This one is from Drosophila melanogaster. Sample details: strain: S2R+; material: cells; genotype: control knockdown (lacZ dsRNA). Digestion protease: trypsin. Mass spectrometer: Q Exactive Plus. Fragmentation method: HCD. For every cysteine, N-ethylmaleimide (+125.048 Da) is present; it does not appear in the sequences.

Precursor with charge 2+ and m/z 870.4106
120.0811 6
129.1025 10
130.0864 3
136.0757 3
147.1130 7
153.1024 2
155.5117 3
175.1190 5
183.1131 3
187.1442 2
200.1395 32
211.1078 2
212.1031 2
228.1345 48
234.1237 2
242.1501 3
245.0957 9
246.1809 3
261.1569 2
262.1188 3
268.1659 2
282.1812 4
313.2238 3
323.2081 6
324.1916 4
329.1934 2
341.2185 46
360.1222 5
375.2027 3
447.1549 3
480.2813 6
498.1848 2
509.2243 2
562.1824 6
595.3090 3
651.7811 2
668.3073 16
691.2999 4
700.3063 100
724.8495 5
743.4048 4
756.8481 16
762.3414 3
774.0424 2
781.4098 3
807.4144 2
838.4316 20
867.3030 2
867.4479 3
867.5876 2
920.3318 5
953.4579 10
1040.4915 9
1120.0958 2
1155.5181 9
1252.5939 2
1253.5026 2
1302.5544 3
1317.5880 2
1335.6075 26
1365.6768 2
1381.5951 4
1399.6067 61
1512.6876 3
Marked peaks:
y13²⁺: 700.3063
y13: 1399.6067
b2: 228.1345
b3: 341.2185
a2: 200.1395
y13-CH4SO: 1335.6075
y8: 838.4316
y13-CH4SO²⁺: 668.3073
y14²⁺: 756.8481
y1-H2O: 129.1025
y9: 953.4579
y11: 1155.5181
y10: 1040.4915
internal PM[Oxidation]: 245.0957
y1: 147.1130
F immonium: 120.0811
y4: 480.2813
internal PM[Oxidation]DSN[Deamidated]: 562.1824
b3-H2O: 323.2081
internal PM[Oxidation]D: 360.1222
y14-CH4SO²⁺: 724.8495
y13-H2O²⁺: 691.2999
b3-NH3: 324.1916
y13-H2O: 1381.5951
y12: 1302.5544
y2: 246.1809
y14: 1512.6876
a3: 313.2238
y1-NH3: 130.0864
internal PM[Oxidation]DS: 447.1549
y5: 595.3090
y7: 781.4098
b2-NH3: 211.1078
y12²⁺: 651.7811
Top hit: NLLPM[Oxidation]DSN[Deamidated]GSVDSFVK
Conf.: 99%
PTMs: oxidation on M5 and deamidation on N8 | Matched intensity: 86% | Bond coverage: 12 of 15 | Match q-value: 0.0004 | Protein match: Protein unc-13 homolog 4B (stac, Q9VBY8) | Precursor neutral mass: 1738.807 Da